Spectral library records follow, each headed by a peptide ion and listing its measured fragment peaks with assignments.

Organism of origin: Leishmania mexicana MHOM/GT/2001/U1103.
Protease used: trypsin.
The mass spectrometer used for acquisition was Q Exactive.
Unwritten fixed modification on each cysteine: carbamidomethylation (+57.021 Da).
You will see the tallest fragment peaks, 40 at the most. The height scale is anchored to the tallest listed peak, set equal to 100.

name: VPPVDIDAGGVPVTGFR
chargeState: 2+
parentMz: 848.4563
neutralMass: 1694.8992
peaks:
  120.081: 23  # immonium F
  129.103: 8
  136.076: 4
  169.134: 42  # a2
  175.119: 17  # y1
  197.129: 28  # b2
  231.113: 4
  249.124: 10
  294.181: 17  # b3
  312.155: 22  # PVD internal
  373.150: 4
  409.208: 40  # PPVD internal
  522.296: 7  # PPVDI internal
  540.263: 4  # PVDID internal
  637.317: 11  # PPVDID internal
  659.361: 2  # y6-17
  676.376: 32  # y6
  750.404: 4  # y15^2
  798.925: 100  # y16^2
  832.480: 4  # y8
  889.492: 28  # y9
  921.463: 4  # b10
  960.530: 51  # y10
  1022.496: 6
  1075.553: 46  # y11
  1188.643: 26  # y12
  1303.664: 35  # y13
  1321.629: 8
  1402.742: 10  # y14
  1499.788: 79  # y15
Confidence: near certain